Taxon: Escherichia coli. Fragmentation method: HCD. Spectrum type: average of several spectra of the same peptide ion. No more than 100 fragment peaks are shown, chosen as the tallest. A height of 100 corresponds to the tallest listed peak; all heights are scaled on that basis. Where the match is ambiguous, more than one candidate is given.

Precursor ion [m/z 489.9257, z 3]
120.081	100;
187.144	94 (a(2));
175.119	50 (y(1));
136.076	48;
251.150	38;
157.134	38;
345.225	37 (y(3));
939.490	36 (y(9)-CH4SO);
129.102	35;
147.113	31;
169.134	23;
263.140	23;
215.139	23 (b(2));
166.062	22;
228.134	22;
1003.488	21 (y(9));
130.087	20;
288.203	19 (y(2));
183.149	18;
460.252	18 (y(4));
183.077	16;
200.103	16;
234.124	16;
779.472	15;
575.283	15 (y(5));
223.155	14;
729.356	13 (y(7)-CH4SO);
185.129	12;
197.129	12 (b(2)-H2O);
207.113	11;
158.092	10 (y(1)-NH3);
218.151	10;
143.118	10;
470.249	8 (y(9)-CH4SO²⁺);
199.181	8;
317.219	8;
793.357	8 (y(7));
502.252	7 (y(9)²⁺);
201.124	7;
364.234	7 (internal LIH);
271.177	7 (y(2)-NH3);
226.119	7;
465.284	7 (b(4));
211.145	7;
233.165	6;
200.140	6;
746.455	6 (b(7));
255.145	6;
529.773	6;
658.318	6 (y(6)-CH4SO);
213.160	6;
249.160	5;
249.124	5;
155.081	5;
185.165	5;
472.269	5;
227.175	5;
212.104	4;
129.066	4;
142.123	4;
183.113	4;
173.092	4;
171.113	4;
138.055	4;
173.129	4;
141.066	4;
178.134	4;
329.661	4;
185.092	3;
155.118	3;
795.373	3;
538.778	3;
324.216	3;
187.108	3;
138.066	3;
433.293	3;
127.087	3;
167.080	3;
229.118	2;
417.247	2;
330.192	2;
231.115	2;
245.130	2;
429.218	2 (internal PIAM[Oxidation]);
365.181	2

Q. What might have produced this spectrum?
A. TLIHPIAM[Oxidation]DDGLR - 0.99

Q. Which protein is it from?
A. Elongation factor Tu 2 (tufB, P0CE48), residues 362 to 374; number of other genes with the same peptide: 1.

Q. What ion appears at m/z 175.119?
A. m/z 175.119 represents y(1), namely the last residue (R), charge 1+.

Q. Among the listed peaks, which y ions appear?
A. y1, y2, y3, y4, y5, y7 and y9.

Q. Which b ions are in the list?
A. b2, b4 and b7.